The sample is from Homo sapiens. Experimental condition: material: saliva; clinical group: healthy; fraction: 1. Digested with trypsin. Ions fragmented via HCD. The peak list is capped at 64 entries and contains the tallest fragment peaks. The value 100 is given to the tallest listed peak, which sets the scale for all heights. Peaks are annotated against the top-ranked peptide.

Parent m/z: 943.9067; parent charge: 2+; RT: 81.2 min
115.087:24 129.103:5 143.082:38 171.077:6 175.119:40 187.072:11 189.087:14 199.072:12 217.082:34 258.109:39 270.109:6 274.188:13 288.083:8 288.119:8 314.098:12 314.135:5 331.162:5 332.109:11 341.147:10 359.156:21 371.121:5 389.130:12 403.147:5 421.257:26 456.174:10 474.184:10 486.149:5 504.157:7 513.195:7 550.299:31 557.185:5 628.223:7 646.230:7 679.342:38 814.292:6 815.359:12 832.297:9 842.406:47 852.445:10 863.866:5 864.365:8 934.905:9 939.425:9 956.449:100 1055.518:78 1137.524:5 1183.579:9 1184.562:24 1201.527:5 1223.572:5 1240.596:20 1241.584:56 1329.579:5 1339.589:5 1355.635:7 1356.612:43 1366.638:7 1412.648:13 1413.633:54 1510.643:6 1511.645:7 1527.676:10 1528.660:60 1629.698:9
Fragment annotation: 175.119 [y1 +R]; 274.188 [y2 +V]; 421.257 [y3 +F]; 550.299 [y4 +E]; 679.342 [y5 +E]; 842.406 [y6 +Y]; 956.449 [y7 +N]; 1055.518 [y8 +V]; 1184.562 [y9 +Q[Deamidated]]; 1241.584 [y10 +G]; 1356.612 [y11 +D]; 1413.633 [y12 +G]; 1528.660 [y13 +D]; 1629.698 [y14 +T]; 815.359 [y14 2+]; 143.082 [b2 +AA]; 258.109 [b3 +D]; 359.156 [b4 +T]; 474.184 [b5 +D]; 646.230 [b7 +GD]; 832.297 [b9 +GQ[Deamidated]]; 939.425 [y7-NH3]; 1223.572 [y10-H2O]; 1339.589 [y11-NH3]; 1510.643 [y13-H2O]; 1511.645 [y13-NH3]; 863.866 [y15-H2O 2+]; 864.365 [y15-NH3 2+]; 341.147 [b4-H2O]; 456.174 [b5-H2O]; 513.195 [b6-H2O]; 628.223 [b7-H2O]; 814.292 [b9-H2O]; 115.087 [a2]; 331.162 [a4]; 934.905 [parent-H2O 2+]; 187.072 [internal AD]; 189.087 [internal DT-CO]; 199.072 [internal DT-H2O]; 217.082 [internal DT]; 270.109 [internal ADT-H2O]; 288.083 [internal DGD]; 288.119 [internal ADT]; 314.098 [internal DTD-H2O]; 332.109 [internal DTD]; 389.130 [internal DTDG]; 403.147 [internal ADTD]
Match: AADTDGDGQ[Deamidated]VNYEEFVR
Assignment confidence: 0.99
Molecular formula: C79H115N21O33 | Theoretical neutral mass: 1885.7966 Da | Matched intensity: 89% | From protein: Calmodulin-like protein 3 (CALML3, P27482) | Organism: Homo sapiens | Residues whose order the peaks leave open: none